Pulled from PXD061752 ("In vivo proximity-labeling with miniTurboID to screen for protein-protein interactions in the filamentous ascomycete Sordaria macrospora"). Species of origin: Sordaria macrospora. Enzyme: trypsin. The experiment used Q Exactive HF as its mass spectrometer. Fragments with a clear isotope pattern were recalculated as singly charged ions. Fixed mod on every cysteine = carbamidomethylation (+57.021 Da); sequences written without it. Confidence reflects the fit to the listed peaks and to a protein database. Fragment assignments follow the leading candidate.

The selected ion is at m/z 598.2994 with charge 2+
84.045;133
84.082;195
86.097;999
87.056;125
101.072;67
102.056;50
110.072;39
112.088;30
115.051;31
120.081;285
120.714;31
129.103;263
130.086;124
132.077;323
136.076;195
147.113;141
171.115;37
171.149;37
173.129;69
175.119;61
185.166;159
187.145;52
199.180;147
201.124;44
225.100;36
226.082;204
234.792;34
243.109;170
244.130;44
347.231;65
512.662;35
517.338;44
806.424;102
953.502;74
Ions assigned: 86.097 imm L/I | 120.081 imm F | 129.103 y1-H2O | 226.082 b2-NH3 | 84.082 imm K-NH3 | 243.109 b2 | 147.113 y1 | 84.045 imm Q-NH3 | 87.056 a1 | 130.086 y1-NH3 | 806.424 y8 | 953.502 y9 | 173.129 TV-CO internal | 101.072 imm Q | 347.231 y3 | 201.124 TV internal | 517.338 y5 | 171.115 GL internal | 225.100 b2-H2O
Top candidate: NQFSSDGLTVK [99%]
Modifications: none; Elemental formula: C51H82N14O19; Calculated monoisotopic mass: 1194.5881 Da; Matched intensity: 71%; Backbone bonds with an ion: 5 of 10; Protein's organism: Sordaria macrospora